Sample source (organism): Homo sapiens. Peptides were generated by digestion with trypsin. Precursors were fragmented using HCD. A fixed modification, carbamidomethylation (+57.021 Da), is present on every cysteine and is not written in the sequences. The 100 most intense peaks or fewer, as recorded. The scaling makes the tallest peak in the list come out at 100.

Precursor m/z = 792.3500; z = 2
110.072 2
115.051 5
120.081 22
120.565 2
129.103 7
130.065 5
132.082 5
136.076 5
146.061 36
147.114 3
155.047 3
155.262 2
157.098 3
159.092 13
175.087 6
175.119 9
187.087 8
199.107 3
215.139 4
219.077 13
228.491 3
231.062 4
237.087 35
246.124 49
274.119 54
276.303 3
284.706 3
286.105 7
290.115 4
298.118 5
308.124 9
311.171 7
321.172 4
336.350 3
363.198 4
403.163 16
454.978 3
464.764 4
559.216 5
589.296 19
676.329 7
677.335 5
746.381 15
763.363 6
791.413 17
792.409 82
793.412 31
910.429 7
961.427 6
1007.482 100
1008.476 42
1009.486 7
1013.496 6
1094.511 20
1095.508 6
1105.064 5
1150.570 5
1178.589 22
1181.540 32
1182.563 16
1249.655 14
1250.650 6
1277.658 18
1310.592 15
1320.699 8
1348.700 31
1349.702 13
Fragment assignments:
ion	m/z
Imm-F	120.081
Imm-W	159.092
y1	175.119
a2	246.124
b2	274.119
y3	363.198
b3	403.163
b5-H2O	559.216
y5	589.296
y6	676.329
y6 M+1	677.335
y7	763.363
y8	910.429
y9	1007.482
y10	1094.511
y10 M+1	1095.508
y11	1181.540
y12	1310.592
Ranked matches: {"SWESSPFSSPETSR": 0.90}
Molecular formula: C68H98N18O26
Monoisotopic mass: 1582.6900 Da
Explained intensity: 41%
Species: Homo sapiens
Observed mass: 1582.685 Da